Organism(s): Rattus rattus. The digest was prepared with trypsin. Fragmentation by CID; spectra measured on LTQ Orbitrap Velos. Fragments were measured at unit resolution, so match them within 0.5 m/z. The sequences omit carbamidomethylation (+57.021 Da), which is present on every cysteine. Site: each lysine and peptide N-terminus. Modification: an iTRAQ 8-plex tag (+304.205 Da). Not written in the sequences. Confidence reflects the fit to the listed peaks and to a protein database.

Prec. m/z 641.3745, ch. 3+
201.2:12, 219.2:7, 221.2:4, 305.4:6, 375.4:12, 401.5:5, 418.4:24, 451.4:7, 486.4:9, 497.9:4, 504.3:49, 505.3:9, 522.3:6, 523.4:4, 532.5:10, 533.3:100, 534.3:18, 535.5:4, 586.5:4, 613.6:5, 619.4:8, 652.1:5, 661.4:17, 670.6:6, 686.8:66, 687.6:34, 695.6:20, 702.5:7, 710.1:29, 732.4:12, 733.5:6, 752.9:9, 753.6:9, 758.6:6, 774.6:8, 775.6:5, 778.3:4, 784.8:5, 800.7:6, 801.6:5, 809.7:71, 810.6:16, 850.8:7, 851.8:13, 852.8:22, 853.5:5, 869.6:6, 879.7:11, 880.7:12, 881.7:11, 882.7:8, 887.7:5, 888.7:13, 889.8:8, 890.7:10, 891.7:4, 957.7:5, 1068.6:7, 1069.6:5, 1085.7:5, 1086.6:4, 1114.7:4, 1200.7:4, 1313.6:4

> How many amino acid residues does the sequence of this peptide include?
A total of 11 residues.

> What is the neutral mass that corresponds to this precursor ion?
1921.102 Da, found by subtracting 1.00728 from the m/z and multiplying the difference by 3.

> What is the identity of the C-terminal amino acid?
Arginine, i.e. R.

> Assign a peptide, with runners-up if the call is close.
LDQPKLDEVTR (99%)

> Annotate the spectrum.
375.4 y3, 418.4 b1, 486.4 y4-H2O, 504.3 y4, 505.3 y4 isotope, 533.3 b2, 534.3 b2 isotope, 619.4 y5, 661.4 b3, 695.6 y9²⁺, 710.1 b7²⁺, 732.4 y6, 733.5 y6 isotope, 752.9 y10²⁺, 758.6 b4, 774.6 b8²⁺

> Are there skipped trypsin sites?
Yes, 1; the enzyme did not cut after K5.

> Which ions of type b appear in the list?
b1, b2, b3, b4, b7 and b8.